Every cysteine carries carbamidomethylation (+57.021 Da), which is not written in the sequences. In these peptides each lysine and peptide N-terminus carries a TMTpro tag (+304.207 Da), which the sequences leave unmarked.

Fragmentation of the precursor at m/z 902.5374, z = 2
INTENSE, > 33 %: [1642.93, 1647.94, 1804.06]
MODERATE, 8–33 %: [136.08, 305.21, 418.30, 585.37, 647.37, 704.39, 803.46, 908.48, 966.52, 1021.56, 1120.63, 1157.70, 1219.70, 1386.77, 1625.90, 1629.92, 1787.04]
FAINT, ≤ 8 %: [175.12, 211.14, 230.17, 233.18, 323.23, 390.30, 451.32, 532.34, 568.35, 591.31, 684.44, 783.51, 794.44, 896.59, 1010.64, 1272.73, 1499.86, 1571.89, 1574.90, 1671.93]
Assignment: INDFNLVVPILSR (firm, 99%)
Elemental formula: C77[13C]7H139N19[15N]2O22 | Mass error: +1.3 ppm | Bonds covered: 9 of 12 | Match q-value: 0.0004 | Species: Python bivittatus
Peak labels: precursor 1804.06; y10 1157.70; y12 1386.77; y5 585.37; b3 647.37; b6 1021.56; b1 418.30; b7 1120.63; b5 908.48; cleaved tag 305.21; b8 1219.70; y1 175.12; a1 390.30; y6 684.44; y9 1010.64; y7 783.51; y11 1272.73; y5-17 568.35; b2 532.34; y8 896.59; b4 794.44

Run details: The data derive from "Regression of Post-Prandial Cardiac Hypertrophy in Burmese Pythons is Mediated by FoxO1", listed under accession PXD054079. Sample: Python bivittatus. Sample details: material: heart ventricle tissue; mixed: pooled feeding timepoints (TMT multiplex). Proteins were proteolysed with trypsin. The experiment used Q Exactive HF-X as its mass spectrometer. Where isotope peaks gave a fragment's charge, it was converted to its singly charged m/z.